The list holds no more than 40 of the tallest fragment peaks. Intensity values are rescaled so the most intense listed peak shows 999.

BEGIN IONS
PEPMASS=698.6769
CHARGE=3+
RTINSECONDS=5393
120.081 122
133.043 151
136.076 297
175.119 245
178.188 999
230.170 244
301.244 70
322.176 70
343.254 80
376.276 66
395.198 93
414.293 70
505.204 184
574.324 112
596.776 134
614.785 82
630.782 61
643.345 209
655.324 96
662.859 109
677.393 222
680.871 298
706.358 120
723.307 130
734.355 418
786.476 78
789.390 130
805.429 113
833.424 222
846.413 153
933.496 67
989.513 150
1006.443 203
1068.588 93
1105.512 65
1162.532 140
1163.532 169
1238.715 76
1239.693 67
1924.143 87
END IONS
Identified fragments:
- 175.119: y1+ +R
- 789.390: y6+
- 395.198: y6++
- 846.413: y7+ +G
- 1006.443: y8+ +C[+57.0215]
- 1105.512: y9+ +V
- 1162.532: y10+ +G
- 343.254: b1+ +[+229.1629]-L
- 414.293: b2+ +A
- 574.324: b3+ +C[+57.0215]
- 734.355: b4+ +C[+57.0215]
- 833.424: b5+ +V
- 989.513: b7+ +VG
- 505.204: y3-NH3+
- 706.358: a4+
- 805.429: a5+
- 133.043: immonium C(cam)
- 230.170: intact tag
- 1163.532: y10+ isotope
Candidate peptides:
  [+229.1629]-LAC[+57.0215]C[+57.0215]VVGVC[+57.0215]GPGLW[+31.9898]ER: 85%
Modified residues: a TMT 6/10/11-plex tag on the N-terminus, carbamidomethylation on C3, carbamidomethylation on C4, carbamidomethylation on C9 and dioxidation on W14
Formula: C86[13C]4H145N24[15N]O26S3
Theoretical neutral mass: 2093.0059 Da
Precursor error: +1.4 ppm
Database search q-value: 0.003
From protein: Extracellular superoxide dismutase [Cu-Zn] (SOD3, P08294)
Protein positions: 205-220
Taxon: Homo sapiens
Order not fixed by the main ion series: P11-E15

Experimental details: The sample material stems from Homo sapiens. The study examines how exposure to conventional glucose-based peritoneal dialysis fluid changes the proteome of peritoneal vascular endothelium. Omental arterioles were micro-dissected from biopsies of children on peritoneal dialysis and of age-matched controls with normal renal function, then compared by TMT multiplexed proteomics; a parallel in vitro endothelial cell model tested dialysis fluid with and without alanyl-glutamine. The sample was digested using trypsin. Mass spectrometer: Q Exactive. Fragmentation method: HCD.